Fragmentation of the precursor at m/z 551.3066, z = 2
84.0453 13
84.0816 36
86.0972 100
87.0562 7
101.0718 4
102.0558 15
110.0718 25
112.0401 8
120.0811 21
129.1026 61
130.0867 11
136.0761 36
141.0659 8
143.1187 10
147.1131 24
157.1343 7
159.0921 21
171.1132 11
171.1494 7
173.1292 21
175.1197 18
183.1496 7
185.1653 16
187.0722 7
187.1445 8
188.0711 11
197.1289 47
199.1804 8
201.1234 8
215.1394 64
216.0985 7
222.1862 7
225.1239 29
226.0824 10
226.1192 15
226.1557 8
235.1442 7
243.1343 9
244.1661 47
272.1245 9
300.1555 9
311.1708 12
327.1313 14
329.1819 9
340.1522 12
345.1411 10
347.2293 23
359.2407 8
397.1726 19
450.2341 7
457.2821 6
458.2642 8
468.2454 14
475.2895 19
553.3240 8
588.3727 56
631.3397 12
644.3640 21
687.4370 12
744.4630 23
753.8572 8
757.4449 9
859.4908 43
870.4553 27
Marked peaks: 147.1131 y1, 347.2293 y3, 475.2895 y4, 588.3727 y5, 687.4370 y6, 744.4630 y7, 859.4908 y8, 243.1343 b2, 129.1026 y1-H2O, 130.0867 y1-NH3, 457.2821 y4-H2O, 458.2642 y4-NH3, 225.1239 b2-H2O, 340.1522 b3-H2O, 397.1726 b4-H2O, 102.0558 a1, 215.1394 a2, 173.1292 SI-CO internal, 201.1234 SI internal, 216.0985 QS internal, 272.1245 DGV internal, 311.1708 IQS-H2O internal, 329.1819 IQS internal, 84.0453 E-H2O immonium, 84.0816 K-NH3 immonium, 86.0972 L/I immonium, 101.0718 Q immonium
Peptide matches: {"ELDGVIQSIK": "fairly confident"}
PTMs: none
Monoisotopic mass: 1100.6077 Da
Precursor mass error: -8.2 ppm
Explained intensity: 56%
Protein: Uncharacterized protein (SMACR_02037, A0A8S8ZXK6)
Neutral mass: 1100.599 Da
Stretches of unproven order: E1-L2, S8-I9

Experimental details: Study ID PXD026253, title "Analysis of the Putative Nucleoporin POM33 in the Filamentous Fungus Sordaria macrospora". Biological source: Sordaria macrospora. Mycelium grown 3 d in liquid BMM; anti-TagRFP-T immunoprecipitation on Protein G Dynabeads; SDS-PAGE, lanes cut into 4 pieces, tryptic in-gel digestion, C18 StageTips; nanoLC C18 94 min gradient, Q Exactive HF, top10 HCD DDA; MaxQuant LFQ. Sample conditions: material: mycelium; medium: biomalt maize medium (BMM), liquid; time: 3 days growth; extract: anti-TagRFP-T pulldown, in-gel tryptic digest. The enzyme used for digestion was trypsin. The instrument used was Q Exactive HF. Multiply charged fragments may be listed at their singly charged m/z, since the data were charge-deconvoluted.